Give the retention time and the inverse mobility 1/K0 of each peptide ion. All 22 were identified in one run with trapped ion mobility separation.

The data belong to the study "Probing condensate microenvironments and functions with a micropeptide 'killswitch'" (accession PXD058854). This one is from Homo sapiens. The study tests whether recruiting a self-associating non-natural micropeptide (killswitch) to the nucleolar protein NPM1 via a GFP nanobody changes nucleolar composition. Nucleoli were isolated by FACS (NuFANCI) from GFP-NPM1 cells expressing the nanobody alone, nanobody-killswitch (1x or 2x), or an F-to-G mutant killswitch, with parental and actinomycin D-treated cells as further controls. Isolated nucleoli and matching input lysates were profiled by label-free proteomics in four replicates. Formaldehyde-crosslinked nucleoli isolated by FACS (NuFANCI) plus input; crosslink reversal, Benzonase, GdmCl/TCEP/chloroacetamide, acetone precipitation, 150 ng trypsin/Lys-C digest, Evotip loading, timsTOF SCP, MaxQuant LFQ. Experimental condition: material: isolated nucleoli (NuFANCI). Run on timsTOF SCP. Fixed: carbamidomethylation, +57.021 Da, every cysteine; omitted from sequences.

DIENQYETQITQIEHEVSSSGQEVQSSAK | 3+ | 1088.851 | 49.3 min | 1.083
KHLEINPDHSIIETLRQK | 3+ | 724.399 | 30.1 min | 0.971
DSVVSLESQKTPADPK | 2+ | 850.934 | 23.0 min | 1.105
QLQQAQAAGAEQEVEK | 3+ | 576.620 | 18.0 min | 0.858
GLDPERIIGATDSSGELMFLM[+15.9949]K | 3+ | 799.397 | 51.6 min | 0.950
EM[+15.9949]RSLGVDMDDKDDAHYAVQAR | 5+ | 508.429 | 24.0 min | 0.864
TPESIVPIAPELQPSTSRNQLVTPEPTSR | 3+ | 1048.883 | 43.7 min | 1.044
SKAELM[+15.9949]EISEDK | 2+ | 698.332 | 23.1 min | 0.976
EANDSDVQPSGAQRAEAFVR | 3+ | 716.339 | 25.6 min | 0.856
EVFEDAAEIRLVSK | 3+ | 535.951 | 37.2 min | 0.816
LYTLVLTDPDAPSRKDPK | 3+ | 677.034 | 33.4 min | 0.906
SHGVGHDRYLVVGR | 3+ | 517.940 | 16.6 min | 0.796
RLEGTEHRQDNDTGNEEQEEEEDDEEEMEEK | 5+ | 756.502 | 16.3 min | 0.975
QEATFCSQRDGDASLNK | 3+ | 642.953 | 16.8 min | 0.862
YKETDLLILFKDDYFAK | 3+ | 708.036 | 52.2 min | 0.942
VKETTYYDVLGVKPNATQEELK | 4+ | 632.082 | 35.1 min | 0.928
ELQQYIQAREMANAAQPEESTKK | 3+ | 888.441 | 29.1 min | 1.068
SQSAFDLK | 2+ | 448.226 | 22.7 min | 0.776
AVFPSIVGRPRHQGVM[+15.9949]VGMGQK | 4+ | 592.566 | 29.4 min | 0.895
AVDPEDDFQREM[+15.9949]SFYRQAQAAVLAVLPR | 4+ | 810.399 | 60.3 min | 0.956
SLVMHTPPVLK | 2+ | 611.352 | 31.5 min | 0.922
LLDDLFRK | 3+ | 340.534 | 37.6 min | 0.652